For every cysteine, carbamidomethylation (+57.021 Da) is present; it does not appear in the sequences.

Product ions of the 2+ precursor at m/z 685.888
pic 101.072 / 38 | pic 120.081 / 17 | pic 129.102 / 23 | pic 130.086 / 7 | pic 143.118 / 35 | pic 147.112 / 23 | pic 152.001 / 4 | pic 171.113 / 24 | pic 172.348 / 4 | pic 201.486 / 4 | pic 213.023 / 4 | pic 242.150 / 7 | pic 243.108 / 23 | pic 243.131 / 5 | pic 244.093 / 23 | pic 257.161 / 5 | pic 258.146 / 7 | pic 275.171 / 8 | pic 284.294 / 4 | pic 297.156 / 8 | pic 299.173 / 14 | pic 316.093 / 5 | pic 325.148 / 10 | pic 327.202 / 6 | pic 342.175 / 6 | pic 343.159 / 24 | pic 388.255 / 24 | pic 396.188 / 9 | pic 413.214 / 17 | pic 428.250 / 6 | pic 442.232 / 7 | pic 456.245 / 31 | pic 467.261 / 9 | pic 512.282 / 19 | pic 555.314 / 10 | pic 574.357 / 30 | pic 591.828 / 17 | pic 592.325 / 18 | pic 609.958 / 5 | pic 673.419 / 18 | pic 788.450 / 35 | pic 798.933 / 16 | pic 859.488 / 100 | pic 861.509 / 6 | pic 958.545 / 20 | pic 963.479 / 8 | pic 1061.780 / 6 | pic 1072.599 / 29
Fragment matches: 147.112 y1 | 275.171 y2 | 388.255 y3 | 574.357 y5 | 673.419 y6 | 788.450 y7 | 859.488 y8 | 1072.599 y10 | 171.113 b2 | 299.173 b3 | 413.214 b4 | 512.282 b5 | 129.102 y1-H2O | 130.086 y1-NH3 | 257.161 y2-H2O | 258.146 y2-NH3 | 591.828 y11-H2O^2 | 592.325 y11-NH3^2 | 396.188 b4-NH3 | 143.118 a2 | 242.150 int LQ | 243.108 int QN | 342.175 int VQN | 428.250 int SVLQ | 101.072 Imm-Q
Top candidate: AVQNVADVSVLQK (very strong)
Explained intensity: 70%; Bonds covered: 10 of 12; Source protein: Cytoplasmic dynein 1 heavy chain 1 (DYNC1H1, Q14204); Protein positions: 20-32; Observed mass: 1369.761 Da

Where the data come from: The biological material was derived from Homo sapiens. HLA class I peptidomes were profiled by immunoprecipitation and LC-MS/MS across several cancer cell lines and primary fibroblasts to examine how protein abundance and turnover shape antigen presentation. Peptides from multiple allelic binding specificities were identified, and binding motifs were determined. Recorded for this sample: strain: SUP-B15; material: cells; extract: HLA class I bound peptides (immunoprecipitation); method: Q Exactive. These are HCD spectra.